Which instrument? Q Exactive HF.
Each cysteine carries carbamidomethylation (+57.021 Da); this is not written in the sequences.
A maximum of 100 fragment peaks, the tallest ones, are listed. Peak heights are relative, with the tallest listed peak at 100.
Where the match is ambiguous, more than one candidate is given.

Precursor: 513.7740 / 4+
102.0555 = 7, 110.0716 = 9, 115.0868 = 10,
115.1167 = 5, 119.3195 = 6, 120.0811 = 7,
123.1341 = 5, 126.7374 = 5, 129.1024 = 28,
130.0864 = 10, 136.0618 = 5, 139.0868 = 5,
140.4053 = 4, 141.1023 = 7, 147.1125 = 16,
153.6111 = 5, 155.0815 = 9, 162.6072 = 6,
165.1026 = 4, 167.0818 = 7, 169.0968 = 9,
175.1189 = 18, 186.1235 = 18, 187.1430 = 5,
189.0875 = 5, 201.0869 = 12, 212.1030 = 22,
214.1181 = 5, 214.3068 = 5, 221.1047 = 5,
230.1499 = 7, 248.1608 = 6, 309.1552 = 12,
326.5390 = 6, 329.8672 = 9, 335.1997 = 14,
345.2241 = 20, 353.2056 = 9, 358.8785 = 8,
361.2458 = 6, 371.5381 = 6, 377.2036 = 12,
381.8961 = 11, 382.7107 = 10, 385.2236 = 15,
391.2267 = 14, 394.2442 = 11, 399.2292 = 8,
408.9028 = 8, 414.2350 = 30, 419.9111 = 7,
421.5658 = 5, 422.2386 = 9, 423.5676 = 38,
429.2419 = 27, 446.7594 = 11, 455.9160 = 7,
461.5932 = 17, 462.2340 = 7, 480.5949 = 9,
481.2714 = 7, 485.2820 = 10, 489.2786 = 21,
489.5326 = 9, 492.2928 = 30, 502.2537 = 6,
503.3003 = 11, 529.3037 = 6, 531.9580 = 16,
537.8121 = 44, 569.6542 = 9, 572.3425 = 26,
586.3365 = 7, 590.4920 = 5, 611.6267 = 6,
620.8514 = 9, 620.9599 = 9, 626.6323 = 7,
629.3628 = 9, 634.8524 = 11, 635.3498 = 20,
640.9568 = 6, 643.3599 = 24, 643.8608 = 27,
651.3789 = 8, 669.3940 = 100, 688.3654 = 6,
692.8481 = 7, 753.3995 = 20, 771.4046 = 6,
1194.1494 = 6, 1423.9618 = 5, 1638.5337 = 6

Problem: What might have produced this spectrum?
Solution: RGRPPAEKLS[+79.9663]PNPPNLTK
Reliability: 0.99

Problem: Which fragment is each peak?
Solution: 102.0555 [immonium E], 129.1024 [y1-18], 130.0864 [y1-17], 147.1125 [y1], 230.1499 [y2-18], 248.1608 [y2], 309.1552 [PNP internal], 335.1997 [y6^2+], 353.2056 [b3-17], 361.2458 [y3], 382.7107 [b7^2+], 422.2386 [PPNL internal], 446.7594 [b8^2+], 489.2786 [prec-98^4+], 489.5326 [prec-98^4+ M+1], 503.3003 [b9^2+], 537.8121 [b10-98^2+], 572.3425 [y5], 586.3365 [b11-98^2+], 643.3599 [b12-98^2+], 643.8608 [b12-98^2+ M+1], 651.3789 [y6-18], 669.3940 [y6]

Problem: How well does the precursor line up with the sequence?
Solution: The calculated m/z is 513.7742, so the error is -0.4 ppm.

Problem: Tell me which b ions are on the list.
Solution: b7, b8 and b9.

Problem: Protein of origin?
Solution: SWI/SNF-related matrix-associated actin-dependent regulator of chromatin subfamily A member 4 (SMARCA4, P51532), residues 1443 to 1460.